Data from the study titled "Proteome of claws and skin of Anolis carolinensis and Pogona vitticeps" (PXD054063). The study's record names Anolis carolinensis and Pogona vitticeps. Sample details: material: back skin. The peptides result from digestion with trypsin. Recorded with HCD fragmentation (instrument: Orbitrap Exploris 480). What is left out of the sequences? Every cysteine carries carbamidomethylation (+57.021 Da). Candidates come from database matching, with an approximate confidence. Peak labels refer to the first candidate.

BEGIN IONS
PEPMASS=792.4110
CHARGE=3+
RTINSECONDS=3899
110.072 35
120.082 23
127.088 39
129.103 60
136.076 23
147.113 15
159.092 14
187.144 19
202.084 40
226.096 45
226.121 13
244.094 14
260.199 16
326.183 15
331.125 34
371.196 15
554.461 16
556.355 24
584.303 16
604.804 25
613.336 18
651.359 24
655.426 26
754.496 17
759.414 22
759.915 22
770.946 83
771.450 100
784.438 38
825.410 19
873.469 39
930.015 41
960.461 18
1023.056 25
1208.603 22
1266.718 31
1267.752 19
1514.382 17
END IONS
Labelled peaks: 110.072 [imm(H)], 129.103 [y1-H2O], 147.113 [y1], 159.092 [imm(W)], 202.084 [b2], 331.125 [b3], 556.355 [y5], 655.426 [y6], 754.496 [y7], 759.414 [y14++], 759.915 [y14++ isotope], 873.469 [y16++], 930.015 [y17++], 1023.056 [y18++], 1266.718 [y12]
Sequence: SNEWIDIHNPATNEVVGRVPK (secure, 99%)
PTMs: none | Theoretical neutral mass: 2374.2030 Da | Error: +3.5 ppm | Intensity explained: 41% | Bond coverage: 10 of 20 | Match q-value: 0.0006 | From protein: methylmalonate-semialdehyde dehydrogenase (CoA acylating) (ALDH6A1, A0A6J0UXF8) | Residues: 55-75 | Species: Pogona vitticeps | Precursor neutral mass: 2374.211 Da | Order not fixed by the main ion series: S1-N2, D6-I7, H8-N9, P10-E14, G17-P20